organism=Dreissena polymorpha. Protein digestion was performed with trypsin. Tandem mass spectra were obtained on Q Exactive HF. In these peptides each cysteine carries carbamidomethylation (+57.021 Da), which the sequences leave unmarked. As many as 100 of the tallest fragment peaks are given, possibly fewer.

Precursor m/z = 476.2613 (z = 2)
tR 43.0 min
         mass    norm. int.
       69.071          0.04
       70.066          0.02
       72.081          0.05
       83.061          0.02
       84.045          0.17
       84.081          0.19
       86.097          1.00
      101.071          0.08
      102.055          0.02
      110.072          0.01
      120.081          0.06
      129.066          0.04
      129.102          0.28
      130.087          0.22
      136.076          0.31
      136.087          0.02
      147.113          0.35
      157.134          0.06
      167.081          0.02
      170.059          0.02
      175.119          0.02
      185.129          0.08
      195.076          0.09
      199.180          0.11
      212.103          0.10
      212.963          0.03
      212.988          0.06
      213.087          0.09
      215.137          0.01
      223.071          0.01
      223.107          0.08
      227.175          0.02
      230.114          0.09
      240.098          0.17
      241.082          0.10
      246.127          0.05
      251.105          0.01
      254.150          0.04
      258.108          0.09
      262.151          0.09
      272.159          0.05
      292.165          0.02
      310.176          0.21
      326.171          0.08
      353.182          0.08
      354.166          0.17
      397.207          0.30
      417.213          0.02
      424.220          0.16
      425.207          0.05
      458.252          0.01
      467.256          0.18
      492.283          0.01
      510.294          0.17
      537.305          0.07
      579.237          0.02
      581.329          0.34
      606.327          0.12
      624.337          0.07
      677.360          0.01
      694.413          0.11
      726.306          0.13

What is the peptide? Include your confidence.
QEIALSYK (very strong, 99%)

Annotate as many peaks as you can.
84.045: imm E-H2O
84.081: imm K-NH3
86.097: imm L/I
101.071: a1
102.055: imm E
129.102: y1-H2O
130.087: y1-NH3
136.076: imm Y
147.113: y1
157.134: int. IA-CO
185.129: int. IA
223.107: int. SY-CO
230.114: a2
240.098: b2-H2O
241.082: b2-NH3
251.105: int. SY
254.150: int. ALS-H2O
258.108: b2
272.159: int. ALS
292.165: y2-H2O
310.176: y2
353.182: b3-H2O
354.166: b3-NH3
397.207: y3
424.220: b4-H2O
425.207: b4-NH3
467.256: precursor-H2O(2+)
492.283: y4-H2O
510.294: y4
537.305: b5-H2O
581.329: y5
624.337: b6-H2O
694.413: y6

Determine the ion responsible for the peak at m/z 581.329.
You are looking at y5 at m/z 581.329, which corresponds to the last 5 residues (ALSYK), charge 1+.

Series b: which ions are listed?
b2.